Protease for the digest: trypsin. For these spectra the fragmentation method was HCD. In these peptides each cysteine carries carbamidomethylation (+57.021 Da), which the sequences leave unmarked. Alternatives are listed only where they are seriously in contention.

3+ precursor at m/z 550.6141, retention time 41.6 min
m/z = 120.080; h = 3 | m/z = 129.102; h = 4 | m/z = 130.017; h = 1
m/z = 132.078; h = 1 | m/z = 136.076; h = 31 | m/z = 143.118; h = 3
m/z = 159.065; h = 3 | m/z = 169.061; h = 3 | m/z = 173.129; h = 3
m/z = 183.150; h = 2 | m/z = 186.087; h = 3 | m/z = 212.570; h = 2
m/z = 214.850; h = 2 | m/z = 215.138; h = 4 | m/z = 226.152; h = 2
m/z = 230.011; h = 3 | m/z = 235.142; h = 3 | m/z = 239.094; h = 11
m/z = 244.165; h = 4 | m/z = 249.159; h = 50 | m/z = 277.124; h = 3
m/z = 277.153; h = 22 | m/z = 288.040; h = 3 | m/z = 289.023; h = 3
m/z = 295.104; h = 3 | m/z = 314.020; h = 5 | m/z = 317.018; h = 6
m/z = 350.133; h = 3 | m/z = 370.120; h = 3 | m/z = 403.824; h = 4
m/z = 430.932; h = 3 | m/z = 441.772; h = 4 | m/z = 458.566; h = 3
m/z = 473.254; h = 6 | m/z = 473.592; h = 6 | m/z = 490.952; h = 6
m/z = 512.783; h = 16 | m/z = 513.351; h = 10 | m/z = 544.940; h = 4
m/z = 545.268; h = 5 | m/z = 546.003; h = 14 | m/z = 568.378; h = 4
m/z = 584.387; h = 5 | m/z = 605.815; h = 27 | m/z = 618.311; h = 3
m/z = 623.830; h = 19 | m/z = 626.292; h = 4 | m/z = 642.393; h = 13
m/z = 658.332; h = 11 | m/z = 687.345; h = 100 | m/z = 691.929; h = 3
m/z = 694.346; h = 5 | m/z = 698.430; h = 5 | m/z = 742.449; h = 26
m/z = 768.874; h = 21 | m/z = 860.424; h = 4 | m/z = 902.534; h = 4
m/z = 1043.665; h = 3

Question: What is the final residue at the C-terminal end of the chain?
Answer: Residue: arginine (R).

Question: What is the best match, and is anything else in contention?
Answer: LYYGEYYNAPLKR
How sure: firm

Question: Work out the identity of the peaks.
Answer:
687.345: y11^2
249.159: a2
136.076: imm(Y)
605.815: y10^2
277.153: b2
768.874: y12^2
512.783: y8^2
513.351: y4
698.430: y6
584.387: y5
544.940: precursor-NH3^3
626.292: b5
458.566: y11^3
350.133: internal YGE
186.087: internal NA